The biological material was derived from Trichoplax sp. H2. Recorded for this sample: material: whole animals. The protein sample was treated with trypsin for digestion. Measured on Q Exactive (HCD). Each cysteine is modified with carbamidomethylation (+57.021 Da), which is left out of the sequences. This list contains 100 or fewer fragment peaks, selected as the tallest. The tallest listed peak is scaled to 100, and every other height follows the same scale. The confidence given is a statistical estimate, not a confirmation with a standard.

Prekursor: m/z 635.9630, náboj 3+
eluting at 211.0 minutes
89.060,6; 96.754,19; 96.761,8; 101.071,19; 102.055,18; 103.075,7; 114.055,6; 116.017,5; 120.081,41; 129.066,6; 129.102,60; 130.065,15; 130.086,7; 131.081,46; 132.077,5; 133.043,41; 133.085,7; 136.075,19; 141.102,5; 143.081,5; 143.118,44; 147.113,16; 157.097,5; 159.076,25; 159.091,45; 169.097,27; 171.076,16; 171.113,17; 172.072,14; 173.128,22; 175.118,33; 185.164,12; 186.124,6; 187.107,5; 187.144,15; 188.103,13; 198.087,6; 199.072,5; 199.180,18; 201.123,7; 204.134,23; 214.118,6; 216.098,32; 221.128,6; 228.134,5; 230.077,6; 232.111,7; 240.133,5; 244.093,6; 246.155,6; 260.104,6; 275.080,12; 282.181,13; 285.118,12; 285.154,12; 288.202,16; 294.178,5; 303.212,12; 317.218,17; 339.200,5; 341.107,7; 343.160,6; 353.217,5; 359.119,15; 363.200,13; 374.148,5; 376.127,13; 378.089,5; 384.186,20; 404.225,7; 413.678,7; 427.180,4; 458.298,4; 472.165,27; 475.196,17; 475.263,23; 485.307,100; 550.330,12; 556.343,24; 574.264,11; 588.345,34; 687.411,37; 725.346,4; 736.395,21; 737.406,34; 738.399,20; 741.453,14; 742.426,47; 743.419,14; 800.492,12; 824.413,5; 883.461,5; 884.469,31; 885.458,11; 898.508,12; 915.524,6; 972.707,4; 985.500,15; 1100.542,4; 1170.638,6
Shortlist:
#1 TNCVVNCCGVWAPALGK, probability 99%
Molecular formula: C80H128N24O24S3
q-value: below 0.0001
From protein: Sarcosine dehydrogenase, mitochondrial (TRIADDRAFT_53512, B3RPF1)
Fragment ions: [(129.102, "y1-H2O"), (130.086, "y1-NH3"), (133.043, "imm. C(cam)"), (147.113, "y1"), (159.091, "imm. W"), (186.124, "y2-H2O"), (187.107, "y2-NH3"), (188.103, "a2"), (198.087, "b2-H2O"), (199.072, "b2-NH3"), (204.134, "y2"), (216.098, "b2"), (240.133, "internal APA"), (282.181, "internal PAL"), (317.218, "y3"), (339.200, "internal PALG"), (353.217, "internal APAL"), (363.200, "y7-NH3(2+)"), (374.148, "internal NCV"), (376.127, "b3"), (378.089, "internal CCG"), (475.196, "b4"), (485.307, "y5"), (556.343, "y6"), (574.264, "b5"), (742.426, "y7"), (898.508, "y9")]
Another precursor seems to contribute: GLNTFGEYVIR [z=2] - b2 171.113, y1 175.118, b3 285.154, y2 288.202, y4 550.330, y6 736.395, y7 883.461